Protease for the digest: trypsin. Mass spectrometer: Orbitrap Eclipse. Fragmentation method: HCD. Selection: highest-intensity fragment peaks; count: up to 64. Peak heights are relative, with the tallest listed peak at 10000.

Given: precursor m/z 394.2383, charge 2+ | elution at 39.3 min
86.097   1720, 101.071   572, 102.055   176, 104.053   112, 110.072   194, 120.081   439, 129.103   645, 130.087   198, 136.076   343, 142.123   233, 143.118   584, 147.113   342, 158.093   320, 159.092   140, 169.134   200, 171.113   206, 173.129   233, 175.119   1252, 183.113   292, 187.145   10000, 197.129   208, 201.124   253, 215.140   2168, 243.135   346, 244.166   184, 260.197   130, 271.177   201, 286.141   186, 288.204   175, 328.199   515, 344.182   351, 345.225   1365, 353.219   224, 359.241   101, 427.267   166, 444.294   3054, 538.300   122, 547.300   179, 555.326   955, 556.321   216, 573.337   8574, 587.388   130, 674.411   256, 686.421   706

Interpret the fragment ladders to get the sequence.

The neutral mass is 786.462 Da for the 2+ precursor at m/z 394.2383.

From a start of water plus a proton (19.018), the y ions read from the C-terminal end:
y1 175.119: +156.101 = R
y2 288.204: +113.085 = L/I
y3 345.225: +57.021 = G
y4 444.294: +99.069 = V
y5 573.337: +129.043 = E
y6 686.421: +113.084 = L/I
From the final y ion to the whole peptide (MH+): 101.05 = T

Series: b; read from: N-terminus; start: a proton (1.007):
b2 215.140: +214.133 = perhaps L/I + T (order unknown)
b3 344.182: +129.042 = E

This spectrum was matched to TLEVGIR, which has a computed mass of 786.460 Da. These steps cannot tell L from I.

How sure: 99%
Explained peaks: 86.097 [imm(L/I)] | 102.055 [imm(E)] | 143.118 [GI-CO internal] | 158.093 [y1-NH3] | 171.113 [GI internal] | 175.119 [y1] | 187.145 [a2] | 197.129 [b2-H2O] | 215.140 [b2] | 243.135 [LE internal] | 271.177 [y2-NH3] | 286.141 [EVG internal] | 288.204 [y2] | 328.199 [y3-NH3] | 344.182 [b3] | 345.225 [y3] | 427.267 [y4-NH3] | 444.294 [y4] | 555.326 [y5-H2O] | 573.337 [y5] | 686.421 [y6]